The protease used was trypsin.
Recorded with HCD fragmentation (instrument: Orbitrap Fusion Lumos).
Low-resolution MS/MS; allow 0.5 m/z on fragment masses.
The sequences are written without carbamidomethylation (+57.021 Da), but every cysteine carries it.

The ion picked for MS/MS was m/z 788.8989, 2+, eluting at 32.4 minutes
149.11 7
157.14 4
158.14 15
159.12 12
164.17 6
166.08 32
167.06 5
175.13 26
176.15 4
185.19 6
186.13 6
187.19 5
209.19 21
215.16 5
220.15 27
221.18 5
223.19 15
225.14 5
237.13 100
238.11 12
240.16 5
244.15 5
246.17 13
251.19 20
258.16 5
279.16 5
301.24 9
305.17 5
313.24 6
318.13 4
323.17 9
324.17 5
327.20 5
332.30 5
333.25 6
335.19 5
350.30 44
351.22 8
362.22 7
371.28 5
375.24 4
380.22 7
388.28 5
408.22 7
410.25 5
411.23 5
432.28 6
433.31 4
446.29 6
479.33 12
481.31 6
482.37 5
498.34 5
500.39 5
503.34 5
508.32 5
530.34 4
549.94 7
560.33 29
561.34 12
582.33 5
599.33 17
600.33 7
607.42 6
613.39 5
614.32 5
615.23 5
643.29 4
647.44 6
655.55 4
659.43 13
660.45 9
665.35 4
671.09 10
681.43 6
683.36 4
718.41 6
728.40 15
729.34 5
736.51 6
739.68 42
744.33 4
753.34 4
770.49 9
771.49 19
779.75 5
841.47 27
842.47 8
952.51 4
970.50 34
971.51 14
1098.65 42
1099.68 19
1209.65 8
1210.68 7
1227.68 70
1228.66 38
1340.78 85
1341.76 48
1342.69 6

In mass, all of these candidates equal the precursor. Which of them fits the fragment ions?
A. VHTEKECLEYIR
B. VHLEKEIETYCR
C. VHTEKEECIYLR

The answer is VHLEKEIETYCR, option B.

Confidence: near certain
Fragment annotation: y1-H2O = 157.14; y1-NH3 = 158.14; y1 = 175.13; a2 = 209.19; b2-NH3 = 220.15; b2 = 237.13; b3-H2O = 332.30; y2 = 335.19; b3 = 350.30; b3 13C = 351.22; b4 = 479.33; y3-NH3 = 481.31; y3 = 498.34; y4-NH3 = 582.33; y4 = 599.33; y4 13C = 600.33; b5 = 607.42; y10^2 = 671.09; b6-H2O = 718.41; y5 = 728.40; y5 13C = 729.34; b6 = 736.51; y11^2 = 739.68; y6 = 841.47; y6 13C = 842.47; y7-H2O = 952.51; y7 = 970.50; y7 13C = 971.51; y8 = 1098.65; y8 13C = 1099.68; y9-H2O = 1209.65; y9 = 1227.68; y9 13C = 1228.66; y10 = 1340.78; y10 13C = 1341.76